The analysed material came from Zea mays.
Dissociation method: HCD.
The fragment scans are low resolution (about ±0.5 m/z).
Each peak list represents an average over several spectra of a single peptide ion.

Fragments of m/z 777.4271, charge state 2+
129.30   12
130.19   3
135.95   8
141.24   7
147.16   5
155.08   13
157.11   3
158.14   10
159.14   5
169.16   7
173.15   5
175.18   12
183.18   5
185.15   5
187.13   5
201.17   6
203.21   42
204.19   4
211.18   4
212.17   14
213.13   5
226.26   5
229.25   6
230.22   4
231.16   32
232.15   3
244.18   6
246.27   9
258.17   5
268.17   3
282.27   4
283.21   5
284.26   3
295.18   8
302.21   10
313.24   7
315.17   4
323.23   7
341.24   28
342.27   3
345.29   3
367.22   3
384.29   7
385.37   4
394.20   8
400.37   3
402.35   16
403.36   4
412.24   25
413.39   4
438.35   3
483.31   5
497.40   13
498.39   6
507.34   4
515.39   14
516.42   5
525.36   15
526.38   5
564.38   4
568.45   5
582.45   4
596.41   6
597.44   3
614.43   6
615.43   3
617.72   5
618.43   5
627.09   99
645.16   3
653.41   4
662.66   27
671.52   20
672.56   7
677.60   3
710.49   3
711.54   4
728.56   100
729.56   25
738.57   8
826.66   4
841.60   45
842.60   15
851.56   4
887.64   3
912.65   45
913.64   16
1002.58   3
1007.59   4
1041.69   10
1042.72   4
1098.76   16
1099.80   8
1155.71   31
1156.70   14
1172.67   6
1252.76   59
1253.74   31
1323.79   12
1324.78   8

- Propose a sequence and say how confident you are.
  MVAPGGEALGGVIGVAR
Posterior probability: 99%

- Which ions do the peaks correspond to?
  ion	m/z
y1-NH3	158.14
y1	175.18
a2	203.21
y2-NH3	229.25
b2	231.16
y2	246.27
b3	302.21
y3	345.29
y4-H2O	384.29
y4	402.35
y4 M+1	403.36
b5-H2O	438.35
y5-H2O	497.40
y5	515.39
y5 M+1	516.42
y6-H2O	596.41
y14^2	627.09
y15^2	662.66
y7	671.52
y7 M+1	672.56
y8-H2O	710.49
y8-NH3	711.54
y8	728.56
y8 M+1	729.56
y9	841.60
y9 M+1	842.60
y10	912.65
y10 M+1	913.64
y11	1041.69
y11 M+1	1042.72
y12	1098.76
y12 M+1	1099.80
y13	1155.71
y13 M+1	1156.70
y14	1252.76
y14 M+1	1253.74
y15	1323.79
y15 M+1	1324.78

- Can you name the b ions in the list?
  b2 and b3.

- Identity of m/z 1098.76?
  The peak at m/z 1098.76 is assigned to y12, which represents the last 12 residues (GEALGGVIGVAR), charge 1+.